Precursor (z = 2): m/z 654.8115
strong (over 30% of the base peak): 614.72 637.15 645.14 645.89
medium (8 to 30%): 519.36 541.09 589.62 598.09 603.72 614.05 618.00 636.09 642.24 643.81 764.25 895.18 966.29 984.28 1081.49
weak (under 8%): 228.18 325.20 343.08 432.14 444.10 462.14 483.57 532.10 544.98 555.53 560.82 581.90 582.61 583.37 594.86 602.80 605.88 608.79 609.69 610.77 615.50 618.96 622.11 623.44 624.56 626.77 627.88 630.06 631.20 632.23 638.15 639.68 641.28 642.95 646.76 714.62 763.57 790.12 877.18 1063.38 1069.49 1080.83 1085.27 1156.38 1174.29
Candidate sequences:
- INDAMNMGHTAK[+6.0201]	very strong, 99%
Calculated monoisotopic mass: 1307.6058 Da
Error: +2.0 ppm
Bonds covered: 10 of 11
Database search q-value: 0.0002
Species: Mus musculus
Observed mass: 1307.608 Da
Order not shown by the fragments: N6-M7
Marked peaks: 325.20 y_3+ | 462.14 y_4+ | 519.36 y_5+ | 764.25 y_7+ | 895.18 y_8+ | 1081.49 y_10+ | 541.09 y_10++ | 598.09 y_11++ | 228.18 b_2+ | 343.08 b_3+ | 544.98 b_5+ | 790.12 b_7+ | 984.28 b_9+ | 1085.27 b_10+ | 1156.38 b_11+ | 444.10 y_4-H2O+ | 1063.38 y_10-H2O+ | 641.28 b_6-H2O+ | 642.24 b_6-NH3+ | 631.20 a_6+ | 966.29 y_9+ or b_9-H2O+ | 645.89 parent-H2O++

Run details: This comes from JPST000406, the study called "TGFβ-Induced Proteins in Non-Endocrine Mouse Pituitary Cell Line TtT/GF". In terms of species, the sample is from Mus musculus. The study asks which proteins are induced by TGFβ in the mouse pituitary cell line TtT/GF, which has folliculostellate and pericyte-like properties. SILAC was used: vehicle-treated cells in light medium were mixed with heavy-labelled cells treated with TGFβ or with the TGFβ receptor I inhibitor SB431542, in three experiments, with fractionated samples measured twice. TtT/GF cells SILAC-labelled (light Arg/Lys vs 13C6 Arg/Lys); vehicle (light) mixed with TGFβ or SB431542 (heavy) samples; proteins fractionated into about 24 fractions; LC-MS/MS on LTQ Orbitrap. Sample conditions: strain: TtT/GF; material: cultured cells; silac mix: vehicle (light) and SB431542 TGFβ receptor I inhibitor (heavy); fraction: fraction 15. The protease here was trypsin. Spectra from LTQ Orbitrap. Fragments were measured at unit resolution, so match them within 0.5 m/z.